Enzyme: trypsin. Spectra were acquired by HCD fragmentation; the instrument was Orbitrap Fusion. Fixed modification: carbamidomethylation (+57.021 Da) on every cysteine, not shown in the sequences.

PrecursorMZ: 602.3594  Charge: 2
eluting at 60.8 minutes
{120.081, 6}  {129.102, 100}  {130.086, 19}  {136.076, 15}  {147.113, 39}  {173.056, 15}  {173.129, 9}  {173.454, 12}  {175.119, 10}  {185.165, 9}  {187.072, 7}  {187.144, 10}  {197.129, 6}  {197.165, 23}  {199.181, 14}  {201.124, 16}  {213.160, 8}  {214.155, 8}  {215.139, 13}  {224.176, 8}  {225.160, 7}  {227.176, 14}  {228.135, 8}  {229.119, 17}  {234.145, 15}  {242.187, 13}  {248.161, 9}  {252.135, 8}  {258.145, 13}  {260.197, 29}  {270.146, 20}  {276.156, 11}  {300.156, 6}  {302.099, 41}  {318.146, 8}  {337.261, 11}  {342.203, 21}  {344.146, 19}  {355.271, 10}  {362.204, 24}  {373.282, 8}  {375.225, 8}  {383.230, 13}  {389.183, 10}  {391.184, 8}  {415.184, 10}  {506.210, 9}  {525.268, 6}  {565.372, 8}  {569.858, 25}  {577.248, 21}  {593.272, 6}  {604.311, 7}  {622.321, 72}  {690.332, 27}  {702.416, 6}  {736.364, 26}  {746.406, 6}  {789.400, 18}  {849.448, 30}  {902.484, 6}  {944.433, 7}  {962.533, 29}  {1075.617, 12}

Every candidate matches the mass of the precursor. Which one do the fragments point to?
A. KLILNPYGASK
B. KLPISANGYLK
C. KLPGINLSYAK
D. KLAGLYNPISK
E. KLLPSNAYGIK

Answer: A
Matched b and y ions per candidate: 11 for A, 5 for B, 4 for C, 5 for D and 7 for E.

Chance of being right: 99%
Fragment annotation: 129.102 (y1-H2O), 622.321 (y6), 147.113 (y1), 849.448 (y8), 962.533 (y9), 736.364 (y7), 362.204 (y4), 130.086 (y1-NH3), 234.145 (y2), 136.076 (immonium Y), 242.187 (b2), 1075.617 (y10), 337.261 (b3-H2O), 389.183 (int. PYGA), 355.271 (b3), 318.146 (int. PYG), 565.372 (b5-NH3), 224.176 (b2-H2O), 604.311 (y6-H2O), 225.160 (b2-NH3), 525.268 (y5)